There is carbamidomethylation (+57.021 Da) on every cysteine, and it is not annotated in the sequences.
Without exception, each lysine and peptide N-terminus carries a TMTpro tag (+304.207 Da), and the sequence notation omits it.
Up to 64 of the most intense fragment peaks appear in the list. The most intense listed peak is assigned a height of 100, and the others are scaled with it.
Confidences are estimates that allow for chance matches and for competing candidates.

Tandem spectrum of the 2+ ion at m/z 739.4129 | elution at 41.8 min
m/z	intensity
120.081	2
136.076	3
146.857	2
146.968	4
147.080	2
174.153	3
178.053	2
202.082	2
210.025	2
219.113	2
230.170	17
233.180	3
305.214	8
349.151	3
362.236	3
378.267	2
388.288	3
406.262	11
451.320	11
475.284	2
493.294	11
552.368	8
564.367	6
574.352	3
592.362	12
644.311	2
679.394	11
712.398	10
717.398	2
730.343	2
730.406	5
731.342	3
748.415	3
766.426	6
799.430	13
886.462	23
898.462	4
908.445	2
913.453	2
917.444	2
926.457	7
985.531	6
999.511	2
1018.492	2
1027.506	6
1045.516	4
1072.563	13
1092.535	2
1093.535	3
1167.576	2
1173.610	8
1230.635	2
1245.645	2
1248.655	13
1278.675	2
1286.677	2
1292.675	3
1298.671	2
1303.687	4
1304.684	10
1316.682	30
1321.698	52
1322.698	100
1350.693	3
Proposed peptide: TSVSSCTK (very strong, 99%)
PTMs: only the fixed ones | Precursor mass error: +0.6 ppm | Share of listed intensity explained: 37% | Organism: Mus musculus | Measured neutral mass: 1476.811 Da
Matched peaks: [(451.320, "y1 +K"), (552.368, "y2 +T"), (712.398, "y3 +C"), (799.430, "y4 +S"), (886.462, "y5 +S"), (985.531, "y6 +V"), (1072.563, "y7 +S"), (406.262, "b1 +T"), (493.294, "b2 +S"), (592.362, "b3 +V"), (679.394, "b4 +S"), (766.426, "b5 +S"), (926.457, "b6 +C"), (1027.506, "b7 +T"), (475.284, "b2-H2O"), (574.352, "b3-H2O"), (748.415, "b5-H2O"), (908.445, "b6-H2O"), (378.267, "a1"), (564.367, "a3"), (898.462, "a6"), (999.511, "a7"), (730.406, "prec-H2O(2+)"), (305.214, "cleaved tag")]

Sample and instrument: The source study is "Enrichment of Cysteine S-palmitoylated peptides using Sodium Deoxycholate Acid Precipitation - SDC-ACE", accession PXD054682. The study's record names Acyrthosiphon pisum and Mus musculus. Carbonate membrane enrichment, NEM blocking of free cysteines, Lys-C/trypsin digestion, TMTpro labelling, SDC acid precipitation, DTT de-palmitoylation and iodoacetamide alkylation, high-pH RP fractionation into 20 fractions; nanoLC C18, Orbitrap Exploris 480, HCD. For digestion, trypsin was used. Which fragmentation method? HCD.